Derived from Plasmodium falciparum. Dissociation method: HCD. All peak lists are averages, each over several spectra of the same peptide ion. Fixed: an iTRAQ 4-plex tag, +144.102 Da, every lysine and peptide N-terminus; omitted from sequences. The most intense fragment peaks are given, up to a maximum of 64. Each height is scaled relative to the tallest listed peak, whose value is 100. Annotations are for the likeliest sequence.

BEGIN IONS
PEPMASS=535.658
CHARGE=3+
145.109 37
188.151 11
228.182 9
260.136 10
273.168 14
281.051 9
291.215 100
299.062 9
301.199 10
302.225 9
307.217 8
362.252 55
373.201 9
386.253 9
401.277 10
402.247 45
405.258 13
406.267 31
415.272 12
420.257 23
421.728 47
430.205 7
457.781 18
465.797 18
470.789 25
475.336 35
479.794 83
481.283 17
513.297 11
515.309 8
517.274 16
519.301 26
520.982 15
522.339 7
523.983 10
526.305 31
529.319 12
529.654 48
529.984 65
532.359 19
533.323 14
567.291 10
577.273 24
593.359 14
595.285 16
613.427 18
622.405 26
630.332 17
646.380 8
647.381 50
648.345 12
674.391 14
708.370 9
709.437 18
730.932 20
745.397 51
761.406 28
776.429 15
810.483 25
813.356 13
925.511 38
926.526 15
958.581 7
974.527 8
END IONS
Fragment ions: 145.109 (cleaved tag), 291.215 (y1), 307.217 (b3-18^2), 402.247 (y2-18), 406.267 (b5-18^2), 415.272 (b5^2), 420.257 (y2), 470.789 (b6-18^2), 479.794 (b6^2), 517.274 (y3-17), 529.654 (precursor-18^3), 529.984 (precursor-17^3), 593.359 (b8^2), 613.427 (b3-18), 647.381 (y4), 674.391 (y9^2), 776.429 (y5), 958.581 (b6), 974.527 (y7)
Peptide call: IKTPTELNEK (prob. 0.99)
Mods: only the fixed ones
Elemental formula: C63[13C]9H125N16[15N]3O21
Intensity explained: 44%
Residues whose order the peaks leave open: K2-T3, P4-T5, L7-N8